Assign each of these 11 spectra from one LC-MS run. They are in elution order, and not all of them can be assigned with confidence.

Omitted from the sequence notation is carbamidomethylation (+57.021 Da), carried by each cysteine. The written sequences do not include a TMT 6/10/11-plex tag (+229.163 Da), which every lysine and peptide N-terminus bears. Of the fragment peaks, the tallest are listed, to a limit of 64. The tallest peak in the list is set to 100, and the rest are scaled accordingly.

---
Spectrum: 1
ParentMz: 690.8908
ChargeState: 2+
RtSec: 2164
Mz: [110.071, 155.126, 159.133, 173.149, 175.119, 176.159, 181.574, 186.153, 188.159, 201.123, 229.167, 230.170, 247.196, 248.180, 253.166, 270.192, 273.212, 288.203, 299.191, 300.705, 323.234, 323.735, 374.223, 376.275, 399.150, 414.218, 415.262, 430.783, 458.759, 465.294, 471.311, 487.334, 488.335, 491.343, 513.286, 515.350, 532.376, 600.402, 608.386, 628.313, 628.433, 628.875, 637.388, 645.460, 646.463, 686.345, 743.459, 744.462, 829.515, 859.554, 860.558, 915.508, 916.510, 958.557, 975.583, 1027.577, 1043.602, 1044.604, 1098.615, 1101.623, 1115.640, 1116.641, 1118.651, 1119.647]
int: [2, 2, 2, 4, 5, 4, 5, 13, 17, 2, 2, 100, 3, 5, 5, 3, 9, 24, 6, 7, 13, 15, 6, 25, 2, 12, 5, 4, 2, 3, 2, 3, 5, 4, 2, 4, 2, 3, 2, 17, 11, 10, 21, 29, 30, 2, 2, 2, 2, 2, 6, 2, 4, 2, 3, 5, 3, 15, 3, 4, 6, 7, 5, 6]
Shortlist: no reliable match

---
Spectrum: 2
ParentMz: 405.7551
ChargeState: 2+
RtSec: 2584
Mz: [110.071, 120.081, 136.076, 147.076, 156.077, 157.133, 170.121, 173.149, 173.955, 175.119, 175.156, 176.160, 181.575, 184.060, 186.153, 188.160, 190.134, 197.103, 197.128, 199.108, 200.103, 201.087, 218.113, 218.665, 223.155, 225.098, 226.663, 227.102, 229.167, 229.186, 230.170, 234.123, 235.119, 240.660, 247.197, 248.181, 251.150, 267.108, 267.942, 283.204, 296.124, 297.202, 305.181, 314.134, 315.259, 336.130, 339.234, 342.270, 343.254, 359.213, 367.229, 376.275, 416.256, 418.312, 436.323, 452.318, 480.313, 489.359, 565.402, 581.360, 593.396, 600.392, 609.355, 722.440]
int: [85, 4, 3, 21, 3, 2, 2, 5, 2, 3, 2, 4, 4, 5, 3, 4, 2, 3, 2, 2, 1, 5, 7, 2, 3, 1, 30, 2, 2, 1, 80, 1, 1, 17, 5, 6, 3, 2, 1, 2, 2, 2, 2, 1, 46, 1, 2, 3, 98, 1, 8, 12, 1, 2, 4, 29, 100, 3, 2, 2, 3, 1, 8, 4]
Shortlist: unidentified

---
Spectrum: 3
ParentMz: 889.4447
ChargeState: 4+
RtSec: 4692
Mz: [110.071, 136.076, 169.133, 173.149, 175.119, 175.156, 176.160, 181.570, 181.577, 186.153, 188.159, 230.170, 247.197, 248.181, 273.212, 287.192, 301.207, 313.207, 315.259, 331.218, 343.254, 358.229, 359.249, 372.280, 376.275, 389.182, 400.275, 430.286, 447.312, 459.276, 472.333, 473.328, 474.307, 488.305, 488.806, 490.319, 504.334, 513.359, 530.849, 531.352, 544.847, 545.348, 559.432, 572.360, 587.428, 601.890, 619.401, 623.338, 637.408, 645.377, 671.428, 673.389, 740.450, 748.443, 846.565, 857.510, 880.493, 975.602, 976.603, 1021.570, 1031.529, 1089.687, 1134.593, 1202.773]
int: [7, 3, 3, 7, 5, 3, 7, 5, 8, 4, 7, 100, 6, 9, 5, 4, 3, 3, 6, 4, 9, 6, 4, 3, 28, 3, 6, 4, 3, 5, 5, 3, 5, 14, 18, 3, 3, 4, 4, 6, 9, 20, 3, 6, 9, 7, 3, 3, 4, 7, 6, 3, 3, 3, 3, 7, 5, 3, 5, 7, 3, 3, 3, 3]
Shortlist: unidentified

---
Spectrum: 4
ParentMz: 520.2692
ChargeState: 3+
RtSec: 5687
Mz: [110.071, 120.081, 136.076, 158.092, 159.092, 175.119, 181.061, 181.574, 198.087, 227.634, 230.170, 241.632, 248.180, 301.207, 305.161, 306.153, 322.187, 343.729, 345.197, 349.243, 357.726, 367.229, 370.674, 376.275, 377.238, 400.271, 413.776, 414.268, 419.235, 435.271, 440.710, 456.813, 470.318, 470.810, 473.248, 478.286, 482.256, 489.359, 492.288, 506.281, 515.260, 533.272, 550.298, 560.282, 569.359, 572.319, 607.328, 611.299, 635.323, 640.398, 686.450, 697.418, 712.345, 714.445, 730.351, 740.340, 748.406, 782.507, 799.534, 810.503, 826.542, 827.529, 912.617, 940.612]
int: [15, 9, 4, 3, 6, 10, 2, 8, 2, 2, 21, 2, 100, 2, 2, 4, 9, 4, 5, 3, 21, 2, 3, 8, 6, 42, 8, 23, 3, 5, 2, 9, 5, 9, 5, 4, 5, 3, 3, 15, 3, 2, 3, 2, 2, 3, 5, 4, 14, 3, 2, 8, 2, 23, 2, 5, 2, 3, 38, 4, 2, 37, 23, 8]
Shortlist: no reliable match

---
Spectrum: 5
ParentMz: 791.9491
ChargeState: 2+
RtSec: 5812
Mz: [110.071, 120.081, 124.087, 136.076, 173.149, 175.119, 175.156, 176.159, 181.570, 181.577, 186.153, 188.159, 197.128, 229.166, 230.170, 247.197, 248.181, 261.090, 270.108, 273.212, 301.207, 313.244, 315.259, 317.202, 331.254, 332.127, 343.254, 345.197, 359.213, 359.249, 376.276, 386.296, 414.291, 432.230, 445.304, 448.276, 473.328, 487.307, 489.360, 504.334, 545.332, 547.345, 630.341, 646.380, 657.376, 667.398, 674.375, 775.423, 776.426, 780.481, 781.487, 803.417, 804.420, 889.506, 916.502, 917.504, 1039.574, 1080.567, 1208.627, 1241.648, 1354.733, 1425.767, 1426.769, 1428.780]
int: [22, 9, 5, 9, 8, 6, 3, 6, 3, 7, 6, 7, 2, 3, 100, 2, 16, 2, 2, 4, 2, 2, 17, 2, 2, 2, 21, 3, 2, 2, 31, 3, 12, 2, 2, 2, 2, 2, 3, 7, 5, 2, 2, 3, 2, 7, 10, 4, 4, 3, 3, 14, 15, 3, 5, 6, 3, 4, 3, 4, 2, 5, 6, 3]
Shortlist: no confident match

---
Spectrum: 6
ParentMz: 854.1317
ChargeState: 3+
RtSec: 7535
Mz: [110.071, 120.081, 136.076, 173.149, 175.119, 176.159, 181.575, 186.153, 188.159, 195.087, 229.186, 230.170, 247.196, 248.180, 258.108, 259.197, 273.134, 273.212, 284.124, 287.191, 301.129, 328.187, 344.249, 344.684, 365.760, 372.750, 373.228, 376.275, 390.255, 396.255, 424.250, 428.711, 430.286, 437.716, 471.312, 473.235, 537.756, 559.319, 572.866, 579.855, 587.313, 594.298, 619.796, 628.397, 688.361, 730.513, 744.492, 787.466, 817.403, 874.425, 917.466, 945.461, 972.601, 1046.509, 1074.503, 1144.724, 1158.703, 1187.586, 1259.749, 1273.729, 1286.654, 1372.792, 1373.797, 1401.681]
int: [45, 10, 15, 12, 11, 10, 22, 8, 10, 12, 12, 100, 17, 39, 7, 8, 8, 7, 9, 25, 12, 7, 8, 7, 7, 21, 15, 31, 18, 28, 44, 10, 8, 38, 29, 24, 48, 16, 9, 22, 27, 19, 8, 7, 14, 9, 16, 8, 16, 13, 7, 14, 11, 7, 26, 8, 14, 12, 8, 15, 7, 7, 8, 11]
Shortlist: unknown

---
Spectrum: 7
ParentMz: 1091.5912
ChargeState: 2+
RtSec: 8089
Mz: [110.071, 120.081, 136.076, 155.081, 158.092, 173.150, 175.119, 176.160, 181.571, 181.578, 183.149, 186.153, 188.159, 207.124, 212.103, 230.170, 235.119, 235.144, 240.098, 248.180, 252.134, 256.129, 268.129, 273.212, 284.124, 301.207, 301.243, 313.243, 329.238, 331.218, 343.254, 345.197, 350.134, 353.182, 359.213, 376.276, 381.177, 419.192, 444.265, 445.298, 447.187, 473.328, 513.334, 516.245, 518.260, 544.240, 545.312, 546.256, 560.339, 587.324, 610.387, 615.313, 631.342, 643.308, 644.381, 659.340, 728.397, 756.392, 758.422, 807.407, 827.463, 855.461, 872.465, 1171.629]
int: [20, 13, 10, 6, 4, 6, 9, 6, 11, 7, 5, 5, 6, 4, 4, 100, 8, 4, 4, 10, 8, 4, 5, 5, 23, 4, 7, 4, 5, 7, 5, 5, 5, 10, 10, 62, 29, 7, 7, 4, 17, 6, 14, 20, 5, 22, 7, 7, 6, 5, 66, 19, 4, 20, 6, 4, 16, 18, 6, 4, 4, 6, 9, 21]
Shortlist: none found

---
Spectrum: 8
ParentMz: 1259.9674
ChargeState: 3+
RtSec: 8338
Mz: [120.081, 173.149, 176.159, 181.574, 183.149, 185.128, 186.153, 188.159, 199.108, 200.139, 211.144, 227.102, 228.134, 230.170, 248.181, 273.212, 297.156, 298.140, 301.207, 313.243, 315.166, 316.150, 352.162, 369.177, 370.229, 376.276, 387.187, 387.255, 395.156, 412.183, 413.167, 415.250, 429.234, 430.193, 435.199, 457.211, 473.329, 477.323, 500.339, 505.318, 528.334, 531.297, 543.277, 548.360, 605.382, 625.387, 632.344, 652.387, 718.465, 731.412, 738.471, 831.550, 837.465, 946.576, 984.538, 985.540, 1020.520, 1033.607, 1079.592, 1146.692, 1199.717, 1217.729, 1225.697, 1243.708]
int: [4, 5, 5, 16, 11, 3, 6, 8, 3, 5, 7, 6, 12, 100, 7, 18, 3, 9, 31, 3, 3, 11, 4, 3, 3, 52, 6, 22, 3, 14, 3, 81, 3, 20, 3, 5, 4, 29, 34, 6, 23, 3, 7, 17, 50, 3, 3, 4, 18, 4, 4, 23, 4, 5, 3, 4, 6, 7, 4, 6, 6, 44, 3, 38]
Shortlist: not identified

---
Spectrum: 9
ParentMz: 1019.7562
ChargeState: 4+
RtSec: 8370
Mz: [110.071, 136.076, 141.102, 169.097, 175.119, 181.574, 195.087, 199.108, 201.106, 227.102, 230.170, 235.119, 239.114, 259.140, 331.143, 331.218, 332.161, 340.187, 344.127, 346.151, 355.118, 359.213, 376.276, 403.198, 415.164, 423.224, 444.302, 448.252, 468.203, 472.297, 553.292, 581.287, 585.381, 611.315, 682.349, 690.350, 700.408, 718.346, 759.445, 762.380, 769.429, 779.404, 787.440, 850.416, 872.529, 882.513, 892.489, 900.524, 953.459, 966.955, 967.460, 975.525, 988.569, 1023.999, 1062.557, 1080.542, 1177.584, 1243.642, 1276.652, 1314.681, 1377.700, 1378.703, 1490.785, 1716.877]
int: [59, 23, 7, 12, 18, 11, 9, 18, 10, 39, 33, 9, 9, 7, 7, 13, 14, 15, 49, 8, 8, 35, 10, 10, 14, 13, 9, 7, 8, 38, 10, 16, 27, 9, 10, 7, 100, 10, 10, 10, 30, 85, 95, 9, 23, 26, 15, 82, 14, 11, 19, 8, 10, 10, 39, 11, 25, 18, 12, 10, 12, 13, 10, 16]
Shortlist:
1. ELLDSLPMDAYTHGCILHPELTVDSM[Oxidation]IPAYATTR	fairly confident
Interpreted peaks:
* 110.071 = imm. H
* 136.076 = imm. Y
* 141.102 = PA-28 internal
* 169.097 = PA internal
* 175.119 = y1
* 195.087 = HG internal
* 199.108 = PE-28 internal
* 227.102 = PE internal
* 230.170 = whole tag
* 235.119 = HP internal
* 239.114 = TH internal
* 259.140 = y2-17
* 331.143 = GCI internal
* 331.218 = a1
* 332.161 = PAY internal
* 340.187 = PEL internal
* 344.127 = PMD internal
* 355.118 = HGC internal
* 359.213 = b1
* 403.198 = PAYA internal
* 415.164 = PMDA internal
* 444.302 = a2
* 448.252 = y4
* 468.203 = HGCI internal
* 472.297 = b2
* 585.381 = b3
* 611.315 = y5
* 682.349 = y6
* 700.408 = b4
* 759.445 = a5
* 762.380 = y7-17
* 769.429 = b5-18
* 779.404 = y7
* 787.440 = b5
* 872.529 = a6
* 882.513 = b6-18
* 892.489 = y8
* 900.524 = b6
* 966.955 = b15(2+)
* 967.460 = b15(2+)+i
* 975.525 = y9-64
* 1062.557 = y10-64
* 1177.584 = y11-64
* 1243.642 = b9
* 1276.652 = y12-64
* 1314.681 = b10
* 1377.700 = y13-64
* 1378.703 = y13-64+i
* 1490.785 = y14-64
* 1716.877 = y16-64

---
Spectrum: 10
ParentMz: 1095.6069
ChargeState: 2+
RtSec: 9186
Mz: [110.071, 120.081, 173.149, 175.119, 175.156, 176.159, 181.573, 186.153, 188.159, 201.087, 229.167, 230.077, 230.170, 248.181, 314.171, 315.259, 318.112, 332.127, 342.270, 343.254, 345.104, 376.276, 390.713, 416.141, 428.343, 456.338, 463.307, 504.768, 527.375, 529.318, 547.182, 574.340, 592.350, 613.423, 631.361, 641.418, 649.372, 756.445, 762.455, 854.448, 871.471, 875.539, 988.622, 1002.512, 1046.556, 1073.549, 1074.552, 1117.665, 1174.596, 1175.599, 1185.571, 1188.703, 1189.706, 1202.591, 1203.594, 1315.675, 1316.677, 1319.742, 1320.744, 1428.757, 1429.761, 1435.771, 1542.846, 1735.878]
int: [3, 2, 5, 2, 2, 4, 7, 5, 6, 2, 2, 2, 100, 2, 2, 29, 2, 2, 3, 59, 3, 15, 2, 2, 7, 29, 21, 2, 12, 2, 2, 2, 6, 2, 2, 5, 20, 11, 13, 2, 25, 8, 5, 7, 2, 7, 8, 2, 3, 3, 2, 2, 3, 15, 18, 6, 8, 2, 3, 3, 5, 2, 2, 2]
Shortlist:
1. LIANDDMAELLLGESK	confident
Interpreted peaks:
* 201.087 = AE internal
* 230.077 = ND internal
* 230.170 = whole tag
* 314.171 = AEL internal
* 315.259 = a1
* 318.112 = DMA internal
* 332.127 = MAE internal
* 343.254 = b1
* 345.104 = NDD internal
* 376.276 = y1
* 416.141 = ANDD internal
* 428.343 = a2
* 456.338 = b2
* 463.307 = y2
* 527.375 = b3
* 574.340 = y3-18
* 592.350 = y3
* 613.423 = a4
* 631.361 = y4-18
* 641.418 = b4
* 649.372 = y4
* 756.445 = b5
* 762.455 = y5
* 854.448 = b6-17
* 871.471 = b6
* 875.539 = y6
* 988.622 = y7
* 1002.512 = b7
* 1073.549 = b8
* 1074.552 = b8+i
* 1117.665 = y8
* 1174.596 = a9
* 1175.599 = a9+i
* 1185.571 = b9-17
* 1188.703 = y9
* 1202.591 = b9
* 1203.594 = b9+i
* 1315.675 = b10
* 1316.677 = b10+i
* 1319.742 = y10
* 1428.757 = b11
* 1429.761 = b11+i

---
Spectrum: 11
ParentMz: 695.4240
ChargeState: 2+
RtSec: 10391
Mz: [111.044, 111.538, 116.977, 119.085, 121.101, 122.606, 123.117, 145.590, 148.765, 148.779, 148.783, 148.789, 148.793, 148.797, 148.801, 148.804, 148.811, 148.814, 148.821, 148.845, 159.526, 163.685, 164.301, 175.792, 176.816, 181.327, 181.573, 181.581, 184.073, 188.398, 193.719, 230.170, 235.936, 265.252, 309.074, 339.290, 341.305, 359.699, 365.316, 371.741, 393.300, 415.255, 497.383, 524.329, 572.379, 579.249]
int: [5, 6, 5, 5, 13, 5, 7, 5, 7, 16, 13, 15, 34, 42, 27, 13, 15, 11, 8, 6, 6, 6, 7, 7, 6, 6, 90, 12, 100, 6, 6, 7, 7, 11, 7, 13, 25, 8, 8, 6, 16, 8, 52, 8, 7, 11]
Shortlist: not identified

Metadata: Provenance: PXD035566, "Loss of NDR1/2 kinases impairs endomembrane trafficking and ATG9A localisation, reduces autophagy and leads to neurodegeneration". Source species: Mus musculus. Sample details: strain: C57BL/6J background; material: hippocampus; time: postnatal day 20; extract: total proteome (phospho-enrichment flow-through), high-pH reversed-phase fraction; tmt mix: 5 control and 5 Ndr1/2 double knockout hippocampi; fraction: high-pH fraction 4. The enzyme used for digestion was trypsin. Mass spectrometer Orbitrap Eclipse, fragmentation HCD.